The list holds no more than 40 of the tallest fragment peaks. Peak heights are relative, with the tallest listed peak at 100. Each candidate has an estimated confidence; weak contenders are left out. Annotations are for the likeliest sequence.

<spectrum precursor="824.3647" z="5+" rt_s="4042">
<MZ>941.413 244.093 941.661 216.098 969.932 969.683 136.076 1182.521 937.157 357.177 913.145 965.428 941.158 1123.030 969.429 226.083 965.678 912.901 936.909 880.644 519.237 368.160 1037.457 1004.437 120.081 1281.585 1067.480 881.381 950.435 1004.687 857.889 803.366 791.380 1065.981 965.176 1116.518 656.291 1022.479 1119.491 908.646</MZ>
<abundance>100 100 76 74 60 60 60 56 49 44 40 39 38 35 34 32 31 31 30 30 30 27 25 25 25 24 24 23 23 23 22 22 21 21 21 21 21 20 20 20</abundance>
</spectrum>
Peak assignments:
- 519.237: y4
- 656.291: y5
- 803.366: y6
- 950.435: y7
- 1037.457: y8
- 857.889: y14++
- 1022.479: y17++
- 1065.981: y18++
- 1116.518: y19++
- 969.429: y25+++
- 244.093: b2
- 357.177: b3
- 969.932: y16-H2O++
- 226.083: b2-H2O
- 216.098: a2
- 120.081: F immonium
- 136.076: Y immonium
Suggested sequence: NELNEYTQYGHESPSHTSSEINSAYLESFFHSC(cam)PR
How sure: 0.90
Other possibilities: nothing close
PTMs: carbamidomethylation on C33 | Formula: C178H253N49O63S | Calculated mass: 4116.7821 Da | Precursor error: +1.2 ppm | Explained intensity: 43% | Taxon: Mus musculus | Measured neutral mass: 4116.787 Da
Probably mixed in: FGYVDFESAEDLEK [z=2] - b3 368.160, y7 791.380, y10 1182.521, y11 1281.585

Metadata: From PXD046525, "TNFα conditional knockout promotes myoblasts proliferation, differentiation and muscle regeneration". The sample is from Mus musculus. Digestion was done with trypsin. Spectra from Orbitrap Exploris 480, fragmentation method HCD.